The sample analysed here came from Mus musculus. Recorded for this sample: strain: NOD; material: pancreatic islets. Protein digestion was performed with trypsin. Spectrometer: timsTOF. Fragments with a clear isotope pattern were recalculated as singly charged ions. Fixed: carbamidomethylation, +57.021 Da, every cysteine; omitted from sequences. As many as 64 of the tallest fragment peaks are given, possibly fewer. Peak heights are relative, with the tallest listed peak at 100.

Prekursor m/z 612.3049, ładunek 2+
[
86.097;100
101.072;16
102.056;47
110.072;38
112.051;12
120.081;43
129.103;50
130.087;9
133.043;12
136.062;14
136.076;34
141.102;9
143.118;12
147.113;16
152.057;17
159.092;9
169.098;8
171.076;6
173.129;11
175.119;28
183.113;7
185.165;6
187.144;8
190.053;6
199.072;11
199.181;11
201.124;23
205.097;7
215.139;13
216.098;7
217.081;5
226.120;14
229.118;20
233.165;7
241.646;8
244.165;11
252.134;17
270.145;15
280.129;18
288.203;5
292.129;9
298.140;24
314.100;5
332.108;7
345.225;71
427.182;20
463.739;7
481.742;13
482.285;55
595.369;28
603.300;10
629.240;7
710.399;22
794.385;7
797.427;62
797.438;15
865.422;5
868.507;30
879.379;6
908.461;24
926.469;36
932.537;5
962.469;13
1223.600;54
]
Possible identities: {"[Gln->pyro-Glu]-QSVESDIHGLR": "very strong, 99%"}
Modifications: cyclisation to pyroglutamate on the N-terminus; Molecular formula: C51H82N16O19; Theoretical neutral mass: 1222.5942 Da; Precursor mass error: +0.8 ppm; Share of listed intensity explained: 62%; Bonds covered: 9 of 10; From protein: Keratin, type I cytoskeletal 18 (Krt18, P05784)
Annotation:
- 86.10: imm L/I
- 101.07: imm Q
- 102.06: imm E
- 110.07: imm H
- 171.08: a2
- 175.12: y1
- 199.07: b2
- 201.12: internal VE-CO
- 217.08: internal ES
- 229.12: internal VE
- 270.15: a3
- 280.13: b3-H2O
- 288.20: y2
- 298.14: b3
- 314.10: internal ESD-H2O
- 332.11: internal ESD
- 345.23: y3
- 427.18: b4
- 463.74: y8++
- 482.29: y4
- 595.37: y5
- 603.30: parent-H2O++
- 629.24: b6
- 710.40: y6
- 797.43: y7
- 879.38: b8
- 908.46: y8-H2O
- 926.47: y8
- 1223.60: parent